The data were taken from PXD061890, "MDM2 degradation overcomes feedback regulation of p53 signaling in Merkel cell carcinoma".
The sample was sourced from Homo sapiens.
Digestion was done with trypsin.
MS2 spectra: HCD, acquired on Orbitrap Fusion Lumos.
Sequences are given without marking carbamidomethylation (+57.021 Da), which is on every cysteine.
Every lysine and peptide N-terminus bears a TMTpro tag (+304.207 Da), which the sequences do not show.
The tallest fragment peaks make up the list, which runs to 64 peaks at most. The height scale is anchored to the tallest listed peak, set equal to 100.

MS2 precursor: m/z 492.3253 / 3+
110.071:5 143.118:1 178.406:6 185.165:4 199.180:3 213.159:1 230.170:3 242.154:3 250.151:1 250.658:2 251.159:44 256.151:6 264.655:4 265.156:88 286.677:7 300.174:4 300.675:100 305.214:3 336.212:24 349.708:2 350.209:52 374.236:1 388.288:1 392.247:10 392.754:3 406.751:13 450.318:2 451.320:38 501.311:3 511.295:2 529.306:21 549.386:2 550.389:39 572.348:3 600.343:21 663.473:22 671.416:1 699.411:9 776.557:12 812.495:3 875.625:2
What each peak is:
110.07: Imm-H
185.17: int(VL-CO)
213.16: int(VL)
256.15: b2-H2O++
265.16: b2++
300.68: b3++
305.21: cleaved tag
350.21: b4++
392.25: b1
406.75: b5++
451.32: y1
501.31: a2
511.30: b2-H2O
529.31: b2
550.39: y2
572.35: a3
600.34: b3
663.47: y3
671.42: a4
699.41: b4
776.56: y4
812.50: b5
875.63: y5
Putative peptide: SHAVLLVK (prob. 0.99)
PTMs: only the fixed ones; Formula: C56[13C]14H121N13[15N]4O16; Calculated monoisotopic mass: 1473.9528 Da; Mass error: +0.8 ppm; Explained intensity: 80%; Bonds covered: 7 of 7; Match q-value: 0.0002; From protein: Kinesin-like protein KIF22 (KIF22, Q14807); Protein positions: 246-253; Taxon: Homo sapiens